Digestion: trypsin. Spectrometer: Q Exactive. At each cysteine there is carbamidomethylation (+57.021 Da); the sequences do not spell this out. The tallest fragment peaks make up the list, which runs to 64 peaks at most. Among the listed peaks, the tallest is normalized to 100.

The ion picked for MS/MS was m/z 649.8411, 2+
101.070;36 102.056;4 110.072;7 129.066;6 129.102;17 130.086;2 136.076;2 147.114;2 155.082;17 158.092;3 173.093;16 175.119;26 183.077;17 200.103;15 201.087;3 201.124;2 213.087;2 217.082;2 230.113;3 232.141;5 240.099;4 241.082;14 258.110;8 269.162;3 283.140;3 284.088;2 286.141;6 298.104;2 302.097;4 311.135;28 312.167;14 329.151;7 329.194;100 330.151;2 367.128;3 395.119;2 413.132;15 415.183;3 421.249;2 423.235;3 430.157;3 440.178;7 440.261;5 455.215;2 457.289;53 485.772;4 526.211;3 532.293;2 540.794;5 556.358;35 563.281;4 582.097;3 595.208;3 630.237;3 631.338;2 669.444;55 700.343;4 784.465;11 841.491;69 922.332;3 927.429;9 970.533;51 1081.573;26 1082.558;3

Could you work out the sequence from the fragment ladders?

In neutral form, the 2+ precursor at m/z 649.8411 has a mass of 1297.668 Da.

Reading from the C-terminal end, the y series starts at water plus a proton (19.018):
y1 175.119: +156.101 = R
y2 232.141: +57.022 = G
y3 329.194: +97.053 = P
y4 457.289: +128.095 = K
y5 556.358: +99.069 = V
y6 669.444: +113.086 = L/I
y7 784.465: +115.021 = D
y8 841.491: +57.026 = G
y9 970.533: +129.042 = E
Delta mass, final y ion to intact peptide (MH+): 328.14 = a stretch of undetermined residues

The b series is read from the N-terminus and starts from a proton (1.007):
b2 201.087: +200.080 = a gap, perhaps A + E
b 630.237: +429.150 = a stretch of undetermined residues

Across the two ladders, b 201.087 to the complement of y 970.533: 128.06 = Q

So far the sequence reads (200.080 Da)QEGDLVKPGR, with masses in place of the unread parts. L stands for leucine or isoleucine, which have the same mass.

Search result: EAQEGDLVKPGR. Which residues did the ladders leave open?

EA accounts for the 200.080 gap (calc. 200.080).
Total: 1297.663 Da calculated, 1297.668 Da from the precursor.

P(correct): 0.99
Marked peaks: 101.070 (imm Q); 102.056 (a1); 155.082 (int. PG); 158.092 (y1-NH3); 173.093 (a2); 175.119 (y1); 183.077 (b2-H2O); 200.103 (int. AQ); 201.087 (b2); 230.113 (int. QE-CO); 232.141 (y2); 240.099 (int. QE-H2O); 258.110 (int. QE); 284.088 (int. EGD-H2O); 286.141 (int. GDL); 302.097 (int. EGD); 311.135 (b3-H2O); 312.167 (y3-NH3); 329.194 (y3); 415.183 (int. EGDL); 421.249 (y8^2); 430.157 (int. QEGD); 440.178 (b4-H2O); 440.261 (y4-NH3); 457.289 (y4); 485.772 (y9^2); 540.794 (y10-H2O^2); 556.358 (y5); 630.237 (b6); 669.444 (y6); 784.465 (y7); 841.491 (y8); 970.533 (y9); 1081.573 (y10-NH3)